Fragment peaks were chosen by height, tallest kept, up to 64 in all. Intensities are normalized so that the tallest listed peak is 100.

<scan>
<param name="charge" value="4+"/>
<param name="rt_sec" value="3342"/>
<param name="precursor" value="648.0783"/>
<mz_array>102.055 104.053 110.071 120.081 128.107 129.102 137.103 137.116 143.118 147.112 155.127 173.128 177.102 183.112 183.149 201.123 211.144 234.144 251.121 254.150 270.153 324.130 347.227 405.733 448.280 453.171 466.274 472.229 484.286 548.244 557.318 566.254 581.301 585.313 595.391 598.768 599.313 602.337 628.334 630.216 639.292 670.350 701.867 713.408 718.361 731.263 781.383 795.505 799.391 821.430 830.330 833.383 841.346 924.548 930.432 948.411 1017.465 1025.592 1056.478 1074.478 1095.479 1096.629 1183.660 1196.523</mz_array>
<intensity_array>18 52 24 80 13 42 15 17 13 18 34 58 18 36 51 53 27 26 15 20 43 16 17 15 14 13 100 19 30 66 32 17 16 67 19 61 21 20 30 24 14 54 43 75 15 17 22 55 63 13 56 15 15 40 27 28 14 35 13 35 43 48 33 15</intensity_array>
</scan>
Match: REWIKPIMFSGGIGSMEADHISK
Assignment confidence: 0.99
PTMs: none
Molecular formula: C115H181N31O33S2
Precursor error: -1.5 ppm
Bond coverage: 15 of 22
Protein match: Phosphoribosylformylglycinamidine synthase (PFAS, O15067)
Taxon: Homo sapiens
Measured neutral mass: 2588.284 Da
Assignments: 466.274 y(4)-H2O | 120.081 immonium F | 713.408 b(5) | 585.313 b(4) | 799.391 y(7) | 173.128 IS-CO internal | 670.350 y(6) | 201.123 IS internal | 104.053 immonium M | 183.149 PI-CO internal | 701.867 b(12)^2+ | 129.102 y(1)-H2O | 183.112 IS-H2O internal | 1074.478 y(10) | 557.318 a(4) | 484.286 y(4) | 211.144 PI internal | 930.432 y(8) | 234.144 y(2) | 110.071 immonium H | 781.383 y(7)-H2O | 599.313 y(5) | 472.229 b(3) | 147.112 y(1) | 102.055 immonium E | 347.227 y(3) | 324.130 ADH internal | 581.301 y(5)-H2O | 405.733 b(6)^2+ | 1017.465 y(9) | 453.171 EADH internal | 821.430 b(15)-H2O^2+ | 1056.478 y(10)-H2O

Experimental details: Taxonomy: Homo sapiens. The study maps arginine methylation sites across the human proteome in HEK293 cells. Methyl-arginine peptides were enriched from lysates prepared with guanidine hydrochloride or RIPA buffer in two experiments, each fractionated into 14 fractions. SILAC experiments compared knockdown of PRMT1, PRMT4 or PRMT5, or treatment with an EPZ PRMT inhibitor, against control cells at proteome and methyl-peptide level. Sample details: strain: HEK293; material: cells; extract: total proteome; method: SILAC labelling; fraction: 01. Protein digestion was performed with trypsin. Method used for fragmentation: HCD.